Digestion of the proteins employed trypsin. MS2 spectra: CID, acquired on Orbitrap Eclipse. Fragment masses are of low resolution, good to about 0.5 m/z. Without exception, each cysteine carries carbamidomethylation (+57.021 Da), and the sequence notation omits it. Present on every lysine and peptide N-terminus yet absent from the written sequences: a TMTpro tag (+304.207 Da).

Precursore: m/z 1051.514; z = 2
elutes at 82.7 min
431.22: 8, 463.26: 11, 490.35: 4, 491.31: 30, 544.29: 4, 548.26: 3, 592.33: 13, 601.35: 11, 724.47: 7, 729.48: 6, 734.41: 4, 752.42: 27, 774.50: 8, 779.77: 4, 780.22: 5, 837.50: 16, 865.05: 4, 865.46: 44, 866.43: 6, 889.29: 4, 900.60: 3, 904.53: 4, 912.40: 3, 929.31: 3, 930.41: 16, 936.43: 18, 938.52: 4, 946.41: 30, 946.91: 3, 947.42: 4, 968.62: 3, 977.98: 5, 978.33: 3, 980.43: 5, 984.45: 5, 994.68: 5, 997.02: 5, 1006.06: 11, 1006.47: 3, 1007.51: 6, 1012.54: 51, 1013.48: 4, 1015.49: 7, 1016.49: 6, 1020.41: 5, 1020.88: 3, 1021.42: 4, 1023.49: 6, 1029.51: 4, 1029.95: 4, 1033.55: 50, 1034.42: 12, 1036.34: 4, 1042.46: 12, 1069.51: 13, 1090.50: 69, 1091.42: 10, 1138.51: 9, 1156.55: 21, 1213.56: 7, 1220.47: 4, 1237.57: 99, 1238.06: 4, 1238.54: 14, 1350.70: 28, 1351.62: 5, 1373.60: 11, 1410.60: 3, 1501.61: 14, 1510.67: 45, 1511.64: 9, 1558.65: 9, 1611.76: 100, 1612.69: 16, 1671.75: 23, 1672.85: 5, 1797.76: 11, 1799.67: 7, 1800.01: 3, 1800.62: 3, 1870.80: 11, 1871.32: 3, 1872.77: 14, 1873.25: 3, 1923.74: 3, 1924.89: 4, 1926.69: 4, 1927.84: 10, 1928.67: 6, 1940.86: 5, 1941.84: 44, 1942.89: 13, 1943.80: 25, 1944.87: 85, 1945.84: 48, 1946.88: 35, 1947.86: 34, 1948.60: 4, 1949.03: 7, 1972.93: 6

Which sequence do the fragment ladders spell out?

The precursor ion (m/z 1051.514, charge 2+) has a neutral mass of 2101.013 Da.

From the C-terminus, the y series, with water plus one proton (19.018) as its origin:
y? 431.22: +412.20 = unidentified residues
y? 544.29: +113.07 = L/I
y? 601.35: +57.06 = G
y? 729.48: +128.13 = Q
y? 946.41: +216.93 = perhaps C(+57.02) + G (order unknown)
y? 1033.55: +87.14 = S
y? 1090.50: +56.95 = G
y? 1237.57: +147.07 = F
y? 1350.70: +113.13 = L/I
y? 1510.67: +159.97 = C(+57.02)
y? 1611.76: +101.09 = T
The whole peptide (MH+) lies 490.26 above the last y ion, matching W with the terminal +304.21

b series, read from the N-terminus, starting from a proton (1.007):
b1 491.31: +490.30 = W with the terminal +304.21
b2 592.33: +101.02 = T
b3 752.42: +160.09 = C(+57.02)
b4 865.46: +113.04 = L/I
b5 1012.54: +147.08 = F
b6 1069.51: +56.97 = G
b7 1156.55: +87.04 = S
b8 1213.56: +57.01 = G
b9 1373.60: +160.04 = C(+57.02)
b10 1501.61: +128.01 = Q
b11 1558.65: +57.04 = G
b12 1671.75: +113.10 = L/I
b14 1870.80: +199.05 = perhaps A + Q (order unknown)
b15 1927.84: +57.04 = G
Taking water and the last b ion from MH+ leaves 156.17 = R

Partial sequence: WTCLFGSGCQGL(199.05 Da)GR. I and L are not distinguished.

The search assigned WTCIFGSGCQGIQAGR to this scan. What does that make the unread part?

- QA: calculated 199.096, observed 199.05
Calculated mass 2101.016 Da; observed 2101.013 Da.

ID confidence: very high
Peak labels: {"431.22": "y4", "463.26": "a1", "491.31": "b1", "544.29": "y5", "592.33": "b2", "601.35": "y6", "724.47": "a3", "729.48": "y7", "734.41": "b3-18", "752.42": "b3", "837.50": "a4", "865.46": "b4", "866.43": "b4+i", "946.41": "y9", "984.45": "a5", "1012.54": "b5", "1013.48": "b5+i", "1015.49": "y10-18", "1033.55": "y10", "1034.42": "y10+i", "1042.46": "precursor-18^2", "1069.51": "b6", "1090.50": "y11", "1091.42": "y11+i", "1138.51": "b7-18", "1156.55": "b7", "1213.56": "b8", "1220.47": "y12-17", "1237.57": "y12", "1350.70": "y13", "1351.62": "y13+i", "1373.60": "b9", "1501.61": "b10", "1510.67": "y14", "1511.64": "y14+i", "1558.65": "b11", "1611.76": "y15", "1612.69": "y15+i", "1671.75": "b12", "1672.85": "b12+i", "1870.80": "b14", "1927.84": "b15", "1928.67": "b15+i"}